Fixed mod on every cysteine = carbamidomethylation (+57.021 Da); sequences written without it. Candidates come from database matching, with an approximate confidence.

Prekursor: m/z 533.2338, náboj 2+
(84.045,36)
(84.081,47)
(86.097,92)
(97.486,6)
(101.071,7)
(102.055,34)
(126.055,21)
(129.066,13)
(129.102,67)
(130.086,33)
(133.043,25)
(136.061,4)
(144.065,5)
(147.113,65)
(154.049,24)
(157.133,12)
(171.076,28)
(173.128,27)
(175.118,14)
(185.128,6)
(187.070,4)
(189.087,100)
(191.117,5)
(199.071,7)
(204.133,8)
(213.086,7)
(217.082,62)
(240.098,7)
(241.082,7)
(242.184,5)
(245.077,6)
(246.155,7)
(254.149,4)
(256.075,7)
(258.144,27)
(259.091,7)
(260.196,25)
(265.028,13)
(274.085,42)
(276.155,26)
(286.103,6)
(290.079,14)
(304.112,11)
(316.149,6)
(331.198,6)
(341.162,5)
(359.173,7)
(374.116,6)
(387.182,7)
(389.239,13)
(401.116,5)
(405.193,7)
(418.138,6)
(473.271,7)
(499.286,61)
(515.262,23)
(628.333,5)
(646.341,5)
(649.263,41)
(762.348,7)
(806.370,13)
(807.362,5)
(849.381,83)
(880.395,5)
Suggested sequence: SESLDEEEK 99%
Modifications: none
Molecular formula: C42H68N10O22
Calculated monoisotopic mass: 1064.4510 Da
Mass error: +2.0 ppm
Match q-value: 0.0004
Neutral mass: 1064.453 Da
Identified fragments:
ion	m/z
a2	189.087
imm(L/I)	86.097
y7	849.381
y1-H2O	129.102
y1	147.113
b2	217.082
imm(K-NH3)	84.081
y5	649.263
imm(E-H2O)	84.045
imm(E)	102.055
y1-NH3	130.086
y2-H2O	258.144
y2	276.155
b3	304.112
b2-H2O	199.071
y6	762.348
internal EE	259.091
internal EE-H2O	241.082
y3-H2O	387.182
y3	405.193
b3-H2O	286.103
internal SLD	316.149
internal DE	245.077
internal DEE	374.116

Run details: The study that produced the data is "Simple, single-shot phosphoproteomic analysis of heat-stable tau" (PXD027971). Species in the dataset: Macaca mulatta and Rattus norvegicus. Experimental condition: material: dorsolateral prefrontal cortex; time: 28.6 years of age; age group: aged; extract: heat-stable fraction, total lysate (unenriched). The digestion used trypsin. Recorded on Q Exactive.